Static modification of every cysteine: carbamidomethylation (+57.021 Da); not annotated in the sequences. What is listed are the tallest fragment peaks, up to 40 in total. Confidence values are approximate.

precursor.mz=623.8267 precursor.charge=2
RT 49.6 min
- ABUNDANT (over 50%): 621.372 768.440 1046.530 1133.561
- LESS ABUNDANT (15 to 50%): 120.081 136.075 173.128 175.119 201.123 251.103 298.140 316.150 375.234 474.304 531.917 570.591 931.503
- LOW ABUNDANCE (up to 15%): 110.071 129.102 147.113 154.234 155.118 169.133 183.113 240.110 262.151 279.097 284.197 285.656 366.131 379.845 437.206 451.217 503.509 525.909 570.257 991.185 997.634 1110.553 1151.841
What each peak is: y6 = 768.440, y8 = 1046.530, y5 = 621.372, y9 = 1133.561, y7 = 931.503, b3 = 316.150, b3-H2O = 298.140, y4 = 474.304, imm. Y = 136.075, a2 = 173.128, b2 = 201.123, y1 = 175.119, imm. F = 120.081, internal DY-CO = 251.103, y3 = 375.234, y2 = 262.151, internal SDY = 366.131, internal DY = 279.097, b2-H2O = 183.113
Call: LSDYFFVLSR
Confidence: confident, 99%
Lower-ranked matches: none
Mods: none | Mass error: -0.4 ppm | Cleavages seen: 9 of 9 | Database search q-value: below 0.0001 | Precursor neutral mass: 1245.639 Da

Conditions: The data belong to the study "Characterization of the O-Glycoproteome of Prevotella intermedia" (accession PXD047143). The sample material stems from Prevotella intermedia ATCC 25611 = DSM 20706. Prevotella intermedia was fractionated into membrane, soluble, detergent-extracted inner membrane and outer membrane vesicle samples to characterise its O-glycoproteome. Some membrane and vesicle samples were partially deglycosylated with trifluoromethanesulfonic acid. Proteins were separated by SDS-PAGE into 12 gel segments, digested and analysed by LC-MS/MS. Sample conditions: strain: ATCC 25611. For digestion, trypsin was used. Mass spectrometer: Orbitrap Fusion Lumos.